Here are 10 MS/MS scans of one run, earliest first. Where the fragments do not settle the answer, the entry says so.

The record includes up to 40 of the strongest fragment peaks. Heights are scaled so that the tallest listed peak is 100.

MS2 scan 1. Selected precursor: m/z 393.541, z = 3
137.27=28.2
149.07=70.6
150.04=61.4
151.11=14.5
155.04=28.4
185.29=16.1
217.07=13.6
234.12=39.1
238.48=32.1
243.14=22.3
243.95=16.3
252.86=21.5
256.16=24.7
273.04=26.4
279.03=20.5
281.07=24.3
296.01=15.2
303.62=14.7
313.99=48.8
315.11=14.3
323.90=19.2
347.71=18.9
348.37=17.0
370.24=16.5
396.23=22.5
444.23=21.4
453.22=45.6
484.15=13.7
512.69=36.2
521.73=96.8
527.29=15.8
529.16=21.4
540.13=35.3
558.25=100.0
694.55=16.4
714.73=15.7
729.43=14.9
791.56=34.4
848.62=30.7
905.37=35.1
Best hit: K(+8.01)HGGPK(+8.01)DEER(+10.01) (prob. 99%)
Interpreted peaks:
m/z 185.29: y1
m/z 234.12: b5-H2O++
m/z 243.14: b5++
m/z 256.16: b2-H2O
m/z 313.99: y2
m/z 347.71: y5++
m/z 370.24: b4-H2O
m/z 396.23: y6++
m/z 444.23: y8-H2O++
m/z 453.22: y8++
m/z 521.73: y9++
m/z 558.25: y4
m/z 694.55: y5
m/z 791.56: y6
m/z 848.62: y7
m/z 905.37: y8

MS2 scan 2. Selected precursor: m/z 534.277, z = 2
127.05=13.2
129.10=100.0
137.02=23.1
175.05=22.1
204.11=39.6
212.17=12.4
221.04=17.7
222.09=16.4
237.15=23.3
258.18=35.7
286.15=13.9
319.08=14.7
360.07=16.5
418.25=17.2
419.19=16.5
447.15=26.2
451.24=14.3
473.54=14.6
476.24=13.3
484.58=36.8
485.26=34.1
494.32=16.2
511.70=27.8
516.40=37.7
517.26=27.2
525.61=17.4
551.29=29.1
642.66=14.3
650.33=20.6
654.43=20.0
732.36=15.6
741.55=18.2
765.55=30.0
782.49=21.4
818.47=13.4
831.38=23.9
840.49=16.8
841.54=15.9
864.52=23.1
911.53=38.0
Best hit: (+57.02)-VEQHVVDGK (prob. 55%); alternatively VE(+57.02)QHVVDGK (prob. 10%); alternatively something unlisted (prob. 35%)
Localization is not certain.
Interpreted peaks (top candidate):
m/z 129.10: a1
m/z 204.11: y2
m/z 258.18: a2
m/z 286.15: b2
m/z 319.08: y3
m/z 418.25: y4
m/z 551.29: b4
m/z 650.33: b5
m/z 654.43: y6
m/z 732.36: b6-NH3
m/z 782.49: y7
m/z 864.52: b7
m/z 911.53: y8

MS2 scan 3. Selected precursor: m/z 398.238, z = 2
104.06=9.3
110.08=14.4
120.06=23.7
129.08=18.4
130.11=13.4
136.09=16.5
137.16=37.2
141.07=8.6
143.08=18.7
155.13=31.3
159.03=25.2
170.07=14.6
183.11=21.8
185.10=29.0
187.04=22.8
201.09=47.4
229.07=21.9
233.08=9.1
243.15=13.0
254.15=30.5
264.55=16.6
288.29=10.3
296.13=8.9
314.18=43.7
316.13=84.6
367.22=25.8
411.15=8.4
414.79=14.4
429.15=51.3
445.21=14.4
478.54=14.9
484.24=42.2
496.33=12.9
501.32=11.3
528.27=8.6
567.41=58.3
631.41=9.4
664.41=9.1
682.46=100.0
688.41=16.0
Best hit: LDAELVK(+8.01) (prob. 99%)
Interpreted peaks:
m/z 137.16: y1-H2O
m/z 155.13: y1
m/z 201.09: a2
m/z 229.07: b2
m/z 254.15: y2
m/z 367.22: y3
m/z 411.15: b4-H2O
m/z 429.15: b4
m/z 496.33: y4
m/z 567.41: y5
m/z 682.46: y6

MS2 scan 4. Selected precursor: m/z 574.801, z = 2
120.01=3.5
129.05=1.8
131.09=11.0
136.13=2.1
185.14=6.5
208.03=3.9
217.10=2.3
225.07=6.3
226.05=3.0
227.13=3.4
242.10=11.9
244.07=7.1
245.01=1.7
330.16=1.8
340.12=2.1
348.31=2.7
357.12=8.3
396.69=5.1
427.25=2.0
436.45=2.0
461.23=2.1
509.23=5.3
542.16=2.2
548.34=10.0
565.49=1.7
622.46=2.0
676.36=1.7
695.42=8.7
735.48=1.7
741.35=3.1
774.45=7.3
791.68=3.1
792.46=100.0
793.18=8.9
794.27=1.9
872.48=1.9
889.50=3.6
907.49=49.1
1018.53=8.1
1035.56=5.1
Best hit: LQDPFSLYR(+10.01) (prob. 99%)
Interpreted peaks:
m/z 120.01: F immonium
m/z 136.13: Y immonium
m/z 185.14: y1
m/z 225.07: b2-NH3
m/z 242.10: b2
m/z 340.12: b3-NH3
m/z 357.12: b3
m/z 396.69: y6++
m/z 461.23: y3
m/z 548.34: y4
m/z 695.42: y5
m/z 774.45: y6-H2O
m/z 792.46: y6
m/z 889.50: y7-H2O
m/z 907.49: y7
m/z 1018.53: y8-NH3
m/z 1035.56: y8

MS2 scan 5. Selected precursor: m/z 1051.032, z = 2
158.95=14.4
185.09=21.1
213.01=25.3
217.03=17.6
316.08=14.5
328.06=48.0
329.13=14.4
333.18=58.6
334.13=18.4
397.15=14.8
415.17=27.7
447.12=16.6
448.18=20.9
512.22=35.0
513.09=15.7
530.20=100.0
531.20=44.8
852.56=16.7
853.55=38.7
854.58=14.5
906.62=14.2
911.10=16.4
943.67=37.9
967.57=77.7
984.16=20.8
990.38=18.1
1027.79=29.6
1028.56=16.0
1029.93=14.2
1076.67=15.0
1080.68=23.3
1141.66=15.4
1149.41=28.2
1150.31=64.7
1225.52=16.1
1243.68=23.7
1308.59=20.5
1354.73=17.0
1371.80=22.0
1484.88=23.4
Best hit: VAASC(+57.02)GAIQYIPTELDQVR(+10.01) (prob. 90%)
Interpreted peaks:
m/z 185.09: y1
m/z 852.56: y7-H2O
m/z 967.57: y8
m/z 1080.68: y9
m/z 1243.68: y10
m/z 1354.73: y11-NH3
m/z 1371.80: y11
m/z 1484.88: y12

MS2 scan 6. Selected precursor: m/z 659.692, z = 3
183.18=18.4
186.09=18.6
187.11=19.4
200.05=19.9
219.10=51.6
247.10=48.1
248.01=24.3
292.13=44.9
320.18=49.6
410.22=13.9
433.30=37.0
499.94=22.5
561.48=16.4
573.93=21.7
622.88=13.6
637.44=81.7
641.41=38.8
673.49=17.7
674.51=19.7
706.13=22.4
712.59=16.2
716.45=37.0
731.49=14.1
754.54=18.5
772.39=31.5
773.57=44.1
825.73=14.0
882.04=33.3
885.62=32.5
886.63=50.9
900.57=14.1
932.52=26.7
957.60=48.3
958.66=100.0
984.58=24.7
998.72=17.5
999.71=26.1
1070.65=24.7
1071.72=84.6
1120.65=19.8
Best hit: ITSDEPLTK(+8.01)DDIPVFLR(+10.01) (prob. 90%)
Interpreted peaks:
m/z 187.11: a2
m/z 641.41: y5
m/z 716.45: y12++
m/z 754.54: y6
m/z 882.04: y15++
m/z 932.52: y16++
m/z 984.58: y8
m/z 1120.65: y9

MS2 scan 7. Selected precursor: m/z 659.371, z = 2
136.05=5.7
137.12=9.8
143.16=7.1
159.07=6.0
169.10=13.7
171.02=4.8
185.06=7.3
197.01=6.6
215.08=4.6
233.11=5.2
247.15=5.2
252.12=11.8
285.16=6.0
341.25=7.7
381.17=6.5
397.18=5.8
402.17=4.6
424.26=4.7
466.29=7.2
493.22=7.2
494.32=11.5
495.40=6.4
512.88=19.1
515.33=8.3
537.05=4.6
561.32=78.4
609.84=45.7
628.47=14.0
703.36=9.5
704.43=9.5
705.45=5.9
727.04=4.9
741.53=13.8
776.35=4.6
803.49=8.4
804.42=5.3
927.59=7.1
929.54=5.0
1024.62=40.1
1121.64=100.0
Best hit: VPPPWLIAMQR(+10.01) (prob. 99%)
Interpreted peaks:
m/z 159.07: W immonium
m/z 169.10: a2
m/z 185.06: y1
m/z 512.88: y8++
m/z 515.33: y4
m/z 561.32: y9++
m/z 609.84: y10++
m/z 628.47: y5
m/z 741.53: y6
m/z 803.49: b7
m/z 804.42: b7 13C
m/z 927.59: y7
m/z 1024.62: y8
m/z 1121.64: y9

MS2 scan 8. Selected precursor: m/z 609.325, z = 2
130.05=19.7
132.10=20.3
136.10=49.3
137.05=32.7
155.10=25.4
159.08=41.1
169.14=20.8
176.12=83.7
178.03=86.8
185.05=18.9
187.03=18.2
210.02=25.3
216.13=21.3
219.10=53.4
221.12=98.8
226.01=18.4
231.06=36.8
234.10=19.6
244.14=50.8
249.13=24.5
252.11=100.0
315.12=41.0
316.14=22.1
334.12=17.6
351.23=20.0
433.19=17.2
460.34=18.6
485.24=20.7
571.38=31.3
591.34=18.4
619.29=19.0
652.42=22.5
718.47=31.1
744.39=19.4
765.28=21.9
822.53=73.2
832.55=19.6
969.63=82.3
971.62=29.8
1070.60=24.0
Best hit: FTFGLDWVPK(+8.01) (prob. 99%)
Interpreted peaks:
m/z 155.10: y1
m/z 159.08: W immonium
m/z 221.12: a2
m/z 231.06: b2-H2O
m/z 234.10: y2-H2O
m/z 249.13: b2
m/z 252.11: y2
m/z 334.12: y3-NH3
m/z 351.23: y3
m/z 485.24: y8++
m/z 652.42: y5
m/z 765.28: y6
m/z 822.53: y7
m/z 969.63: y8
m/z 1070.60: y9

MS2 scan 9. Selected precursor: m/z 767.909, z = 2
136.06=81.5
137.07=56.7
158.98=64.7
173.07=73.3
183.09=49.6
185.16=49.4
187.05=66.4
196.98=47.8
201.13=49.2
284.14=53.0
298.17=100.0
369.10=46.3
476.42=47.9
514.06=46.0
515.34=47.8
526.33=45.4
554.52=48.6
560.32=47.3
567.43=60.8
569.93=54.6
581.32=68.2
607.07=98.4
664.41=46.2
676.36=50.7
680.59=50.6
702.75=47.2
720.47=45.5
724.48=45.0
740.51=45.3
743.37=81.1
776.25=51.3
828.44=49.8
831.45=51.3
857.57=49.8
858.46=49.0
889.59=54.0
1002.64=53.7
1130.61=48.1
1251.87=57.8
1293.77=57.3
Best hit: QLYQILTDFDIR(+10.01) (prob. 99%)
Interpreted peaks:
m/z 136.06: Y immonium
m/z 185.16: y1
m/z 298.17: y2
m/z 515.34: b4-H2O
m/z 560.32: y4
m/z 776.25: y6
m/z 889.59: y7
m/z 1002.64: y8
m/z 1130.61: y9
m/z 1293.77: y10

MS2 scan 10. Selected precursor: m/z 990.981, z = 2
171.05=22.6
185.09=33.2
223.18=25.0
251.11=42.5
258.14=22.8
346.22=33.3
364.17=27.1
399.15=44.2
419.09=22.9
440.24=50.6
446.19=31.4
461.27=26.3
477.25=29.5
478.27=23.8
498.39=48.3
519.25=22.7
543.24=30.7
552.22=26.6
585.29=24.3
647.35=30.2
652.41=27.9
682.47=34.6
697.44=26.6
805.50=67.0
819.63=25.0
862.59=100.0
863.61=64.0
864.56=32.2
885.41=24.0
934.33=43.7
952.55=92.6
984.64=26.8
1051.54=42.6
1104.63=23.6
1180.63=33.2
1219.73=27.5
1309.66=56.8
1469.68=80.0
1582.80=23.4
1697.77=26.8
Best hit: GLLDLC(+57.02)EEVFGTADLYR(+10.01) (prob. 99%)
Interpreted peaks:
m/z 171.05: b2
m/z 185.09: y1
m/z 399.15: b4
m/z 461.27: y3
m/z 647.35: y5
m/z 805.50: y7
m/z 952.55: y8
m/z 1051.54: y9
m/z 1180.63: y10
m/z 1309.66: y11
m/z 1469.68: y12
m/z 1582.80: y13
m/z 1697.77: y14

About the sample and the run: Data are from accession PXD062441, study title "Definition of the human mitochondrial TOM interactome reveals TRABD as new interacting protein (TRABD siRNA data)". Taxonomy: Homo sapiens. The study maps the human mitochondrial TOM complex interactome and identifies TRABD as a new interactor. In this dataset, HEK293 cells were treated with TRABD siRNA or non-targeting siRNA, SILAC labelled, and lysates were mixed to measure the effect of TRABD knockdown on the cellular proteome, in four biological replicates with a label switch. Recorded for this sample: strain: HEK293 Flp-In T-REx; material: whole cell lysate; medium: SILAC DMEM high glucose with 10% dialyzed FBS; time: 72 h after siRNA transfection; silac mix: TRABD siRNA versus non-targeting siRNA. The peptides come from proteins digested with trypsin. The measurements used Orbitrap Ascend as the mass spectrometer and HCD for fragmentation. Low-resolution MS/MS; allow 0.5 m/z on fragment masses.